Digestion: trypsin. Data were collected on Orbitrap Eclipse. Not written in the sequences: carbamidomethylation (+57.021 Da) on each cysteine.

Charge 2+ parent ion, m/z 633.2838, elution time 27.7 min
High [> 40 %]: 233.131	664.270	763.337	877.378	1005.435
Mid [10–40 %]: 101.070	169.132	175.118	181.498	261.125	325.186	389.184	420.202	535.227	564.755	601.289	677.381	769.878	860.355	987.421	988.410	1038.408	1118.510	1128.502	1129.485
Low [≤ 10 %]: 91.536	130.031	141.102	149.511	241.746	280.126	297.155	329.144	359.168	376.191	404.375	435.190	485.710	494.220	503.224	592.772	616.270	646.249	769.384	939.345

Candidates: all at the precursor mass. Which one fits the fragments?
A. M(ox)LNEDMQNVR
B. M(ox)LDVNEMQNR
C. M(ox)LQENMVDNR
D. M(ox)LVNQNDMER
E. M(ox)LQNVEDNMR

E, M(ox)LQNVEDNMR.

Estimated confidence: confident
Peaks accounted for:
mz,ion
175.118,y1
420.202,y3
535.227,y4
664.270,y5
763.337,y6
877.378,y7
1005.435,y8
1118.510,y9
261.125,b2
389.184,b3
503.224,b4
860.355,y7-NH3
987.421,y8-H2O
988.410,y8-NH3
494.220,y8-H2O 2+
325.186,b3-CH4SO
233.131,a2
101.070,Q immonium